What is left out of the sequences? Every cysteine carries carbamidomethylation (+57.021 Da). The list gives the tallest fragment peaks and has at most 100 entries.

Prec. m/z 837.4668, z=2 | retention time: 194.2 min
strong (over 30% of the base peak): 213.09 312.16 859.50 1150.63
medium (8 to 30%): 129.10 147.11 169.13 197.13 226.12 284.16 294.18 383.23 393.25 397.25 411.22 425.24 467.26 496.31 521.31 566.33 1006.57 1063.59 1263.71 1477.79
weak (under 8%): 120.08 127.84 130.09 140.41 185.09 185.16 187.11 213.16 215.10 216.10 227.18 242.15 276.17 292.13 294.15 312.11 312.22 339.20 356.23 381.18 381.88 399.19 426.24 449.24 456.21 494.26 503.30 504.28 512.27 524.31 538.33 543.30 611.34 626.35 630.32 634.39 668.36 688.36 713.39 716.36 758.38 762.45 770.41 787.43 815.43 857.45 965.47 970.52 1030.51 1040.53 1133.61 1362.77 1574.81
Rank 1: VPDVLSGFPQLQVFK
Reliability: high
Other contenders: -
Modifications: none
Elemental formula: C80H124N18O21
Theoretical neutral mass: 1672.9188 Da
Share of listed intensity explained: 91%
Bond coverage: 13 of 14
Species: Taeniopygia guttata
Stretches of unproven order: V1-P2
What each peak is: 120.08 imm(F) | 129.10 y1-H2O | 130.09 y1-NH3 | 147.11 y1 | 169.13 a2 | 185.09 int. PD-CO | 185.16 int. VL-CO | 187.11 int. DV-CO | 197.13 b2 | 213.09 int. PD | 213.16 int. VL | 215.10 int. DV | 226.12 int. PQ | 242.15 int. QL | 276.17 y2-H2O | 284.16 a3 | 292.13 int. SGF | 294.15 b3-H2O | 294.18 y2 | 312.16 b3 | 339.20 int. PQL | 383.23 a4 | 393.25 y3 | 411.22 b4 | 425.24 int. PDVL | 467.26 int. PQLQ | 496.31 a5 | 503.30 y4-H2O | 504.28 y4-NH3 | 512.27 int. PDVLS | 521.31 y4 | 524.31 b5 | 566.33 int. PQLQV | 611.34 b6 | 634.39 y5 | 668.36 b7 | 713.39 int. PQLQVF | 762.45 y6 | 787.43 a8 | 815.43 b8 | 859.50 y7 | 1006.57 y8 | 1040.53 b10 | 1063.59 y9 | 1150.63 y10 | 1263.71 y11 | 1362.77 y12 | 1477.79 y13

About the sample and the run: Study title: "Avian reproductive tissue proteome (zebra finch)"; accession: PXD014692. This one is from Taeniopygia guttata. Conditions of this sample: run type: fraction series; extract: RIPA buffer protein extract, SDS-PAGE in-gel tryptic digest. Cleaved with trypsin. Acquisition details: instrument Q Exactive, fragmentation HCD.